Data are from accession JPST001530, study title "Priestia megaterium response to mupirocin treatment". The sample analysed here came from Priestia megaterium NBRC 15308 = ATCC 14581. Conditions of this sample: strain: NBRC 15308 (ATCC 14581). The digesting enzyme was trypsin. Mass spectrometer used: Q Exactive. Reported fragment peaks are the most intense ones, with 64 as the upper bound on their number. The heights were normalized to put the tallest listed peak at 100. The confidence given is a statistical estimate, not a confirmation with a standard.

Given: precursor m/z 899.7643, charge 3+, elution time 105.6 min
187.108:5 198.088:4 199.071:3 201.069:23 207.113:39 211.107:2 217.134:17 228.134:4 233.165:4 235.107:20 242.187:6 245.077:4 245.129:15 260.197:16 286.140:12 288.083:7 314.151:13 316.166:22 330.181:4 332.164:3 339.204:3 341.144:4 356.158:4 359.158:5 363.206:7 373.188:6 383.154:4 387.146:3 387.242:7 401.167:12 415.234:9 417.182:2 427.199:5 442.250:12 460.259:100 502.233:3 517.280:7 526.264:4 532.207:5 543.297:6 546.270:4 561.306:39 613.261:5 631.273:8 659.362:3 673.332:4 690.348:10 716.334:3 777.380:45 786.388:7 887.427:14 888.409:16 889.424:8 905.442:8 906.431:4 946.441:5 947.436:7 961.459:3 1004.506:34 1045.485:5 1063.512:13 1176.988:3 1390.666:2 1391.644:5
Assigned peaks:
PC internal 201.07
a2 207.11
PF-CO internal 217.13
VQ internal 228.13
b2 235.11
y2-H2O 242.19
DE internal 245.08
PF internal 245.13
y2 260.20
IGD internal 286.14
GDD internal 288.08
PCL internal 314.15
PFA internal 316.17
b3-H2O 330.18
y3 363.21
LGDD internal 401.17
PFAV internal 415.23
MLGD internal 417.18
y4-H2O 442.25
y4 460.26
b5-H2O 502.23
y5-H2O 543.30
PFAVM internal 546.27
y5 561.31
b6-H2O 631.27
PFAVML internal 659.36
y6 690.35
y7 777.38
y8-H2O 887.43
y8-NH3 888.41
y8 905.44
y9 1004.51
b10 1063.51
Best candidate: SFIGDEPFAVMLGDDVVQSETPCLK, probability 90%
PTMs: none | Matched intensity: 80% | Cleavages seen: 10 of 24 | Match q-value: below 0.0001 | Order taken from the database: S1-F2, I3-V10, M11-V16, L24-K25